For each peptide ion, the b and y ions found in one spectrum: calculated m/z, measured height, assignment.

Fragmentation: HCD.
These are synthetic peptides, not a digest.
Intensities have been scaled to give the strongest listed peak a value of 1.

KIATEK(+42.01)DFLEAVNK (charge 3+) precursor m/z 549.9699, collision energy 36
[147.113,0.190] "y1";
[242.186,0.080] "b2";
[261.156,1.000] "y2";
[272.160,0.010] "b5++";
[313.223,0.190] "b3";
[337.198,0.010] "y6++";
[357.213,0.010] "b6++";
[360.224,0.320] "y3";
[414.271,0.050] "b4";
[414.727,0.040] "b7++";
[431.261,0.520] "y4";
[543.314,0.220] "b5";
[560.304,0.840] "y5";
[673.388,0.460] "y6";
[713.419,0.110] "b6";
[820.456,0.140] "y7";
[828.446,0.690] "b7";
[935.483,0.100] "y8";
[975.515,0.220] "b8";
[1105.589,0.010] "y9"

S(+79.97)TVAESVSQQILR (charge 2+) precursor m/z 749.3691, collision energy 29
[175.119,0.190] "y1";
[269.053,0.070] "b2";
[288.203,0.240] "y2";
[368.122,0.510] "b3";
[401.287,0.160] "y3";
[439.159,0.140] "b4";
[529.346,0.160] "y4";
[657.404,0.150] "y5";
[744.436,0.920] "y6";
[843.505,0.310] "y7";
[930.537,0.940] "y8";
[1059.579,0.690] "y9";
[1130.616,1.000] "y10"

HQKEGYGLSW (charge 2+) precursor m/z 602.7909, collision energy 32
[205.097,0.680] "y1";
[266.125,0.370] "b2";
[292.129,1.000] "y2";
[394.220,0.030] "b3";
[400.688,0.030] "b7++";
[405.213,0.030] "y3";
[457.230,0.150] "b8++";
[500.746,0.180] "b9++";
[523.262,0.050] "b4";
[580.284,0.060] "b5";
[743.347,0.110] "b6";
[800.369,0.200] "b7";
[913.453,0.440] "b8";
[939.457,0.190] "y8";
[1000.485,0.200] "b9";
[1067.516,0.130] "y9"

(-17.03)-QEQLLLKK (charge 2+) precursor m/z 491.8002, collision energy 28
[147.113,0.300] "y1";
[241.082,0.160] "b2";
[275.208,0.350] "y2";
[369.140,1.000] "b3";
[371.763,0.120] "y6++";
[388.292,0.450] "y3";
[482.225,0.630] "b4";
[501.376,0.550] "y4";
[595.309,0.230] "b5";
[614.460,0.270] "y5";
[708.393,0.030] "b6";
[742.519,0.050] "y6"

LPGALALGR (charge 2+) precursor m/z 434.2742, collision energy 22
[211.144,0.060] "b2";
[339.203,0.040] "b4";
[345.224,0.020] "y3";
[377.732,1.000] "y8++";
[416.262,0.060] "y4";
[452.287,0.020] "b5";
[529.346,0.060] "y5";
[600.383,0.020] "y6";
[657.404,0.180] "y7";
[754.457,0.070] "y8"